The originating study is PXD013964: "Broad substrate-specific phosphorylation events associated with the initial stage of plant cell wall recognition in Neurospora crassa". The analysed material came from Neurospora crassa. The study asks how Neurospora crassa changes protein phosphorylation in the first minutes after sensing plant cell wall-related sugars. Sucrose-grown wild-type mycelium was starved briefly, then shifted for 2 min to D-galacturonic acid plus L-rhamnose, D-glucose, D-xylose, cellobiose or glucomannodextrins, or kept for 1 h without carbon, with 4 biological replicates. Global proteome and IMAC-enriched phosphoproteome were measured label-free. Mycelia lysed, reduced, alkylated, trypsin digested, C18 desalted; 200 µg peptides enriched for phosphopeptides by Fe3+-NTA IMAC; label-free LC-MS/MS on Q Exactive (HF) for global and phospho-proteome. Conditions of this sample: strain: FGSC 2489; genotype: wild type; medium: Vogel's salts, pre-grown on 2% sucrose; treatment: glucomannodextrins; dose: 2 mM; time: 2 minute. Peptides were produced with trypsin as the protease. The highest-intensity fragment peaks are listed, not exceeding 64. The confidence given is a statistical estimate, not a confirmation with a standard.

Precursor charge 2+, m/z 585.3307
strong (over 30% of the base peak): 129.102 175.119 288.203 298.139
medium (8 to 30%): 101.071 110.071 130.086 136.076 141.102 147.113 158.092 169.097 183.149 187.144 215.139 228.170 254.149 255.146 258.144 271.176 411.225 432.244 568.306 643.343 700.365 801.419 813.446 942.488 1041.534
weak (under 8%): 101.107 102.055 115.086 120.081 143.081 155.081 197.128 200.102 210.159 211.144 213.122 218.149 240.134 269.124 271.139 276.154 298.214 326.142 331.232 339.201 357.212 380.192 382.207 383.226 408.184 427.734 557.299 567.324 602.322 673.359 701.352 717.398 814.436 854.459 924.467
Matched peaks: 101.107 [a1], 102.055 [immonium E], 129.102 [y1-H2O], 130.086 [y1-NH3], 147.113 [y1], 210.159 [b2-H2O], 211.144 [b2-NH3], 228.170 [b2], 258.144 [y2-H2O], 269.124 [internal GPN], 271.139 [internal NGV], 276.154 [y2], 339.201 [b3-H2O], 357.212 [b3], 382.207 [internal LGPN], 432.244 [y4], 643.343 [y6], 700.365 [y7], 813.446 [y8], 924.467 [y9-H2O], 942.488 [y9]
First choice: KVELGPNGVEK, probability 99%
Elemental formula: C51H88N14O17 | Monoisotopic mass: 1168.6452 Da | Intensity explained: 38% | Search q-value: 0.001 | From protein: Malate dehydrogenase (tca-15, Q7S1D6) | Location: 287-297 | Measured neutral mass: 1168.647 Da | Residues the ladder does not order: K1-V2, P6-N7, G8-V9